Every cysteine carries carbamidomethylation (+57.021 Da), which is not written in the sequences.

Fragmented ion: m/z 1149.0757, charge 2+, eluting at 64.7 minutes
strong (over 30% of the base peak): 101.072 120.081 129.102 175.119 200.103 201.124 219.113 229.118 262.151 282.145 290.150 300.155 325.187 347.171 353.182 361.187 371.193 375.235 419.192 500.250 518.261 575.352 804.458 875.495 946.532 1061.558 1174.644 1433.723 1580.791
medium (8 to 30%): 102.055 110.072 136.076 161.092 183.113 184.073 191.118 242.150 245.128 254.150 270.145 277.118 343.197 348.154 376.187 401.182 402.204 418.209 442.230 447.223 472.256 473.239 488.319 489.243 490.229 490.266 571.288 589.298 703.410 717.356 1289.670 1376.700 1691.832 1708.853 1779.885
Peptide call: EVAAFAQFGSDLDAATQSLLSR
Assignment confidence: confident
Modified residues: none | Elemental formula: C100H157N27O35 | Calculated mass: 2296.1335 Da | Mass error: +1.4 ppm | Share of listed intensity explained: 81% | Bond coverage: 20 of 21 | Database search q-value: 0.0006 | Observed mass: 2296.137 Da | Residues the ladder does not order: E1-V2
Marked peaks: b3 = 300.155, b3-18 = 282.145, Imm-F = 120.081, y14 = 1433.723, b4-18 = 353.182, b4 = 371.193, y9 = 946.532, y1 = 175.119, y15 = 1580.791, y2 = 262.151, int AF = 219.113, int AAF = 290.150, a2 = 201.124, b2 = 229.118, y3 = 375.235, int FAQ = 347.171, b5-18 = 500.250, y7 = 804.458, y10 = 1061.558, y5 = 575.352, y11 = 1174.644, y8 = 875.495, b5 = 518.261, int AQ = 200.103, Imm-Q = 101.072, int AAFA = 361.187, int AF-28 = 191.118, y13 = 1376.700, y6 = 703.410, b6 = 589.298, b7 = 717.356, y17 = 1779.885, a5 = 490.266, y12 = 1289.670, int VAA = 242.150, y4 = 488.319, b6-18 = 571.288, y16 = 1708.853, y16-17 = 1691.832, a4 = 343.197, int AFAQ = 418.209, a1 = 102.055

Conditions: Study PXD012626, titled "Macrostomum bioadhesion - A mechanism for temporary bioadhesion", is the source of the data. The sample was taken from Macrostomum lignano. The sample: strain: DV1. enzyme=trypsin. The spectra come from Q Exactive, and fragmentation was by HCD.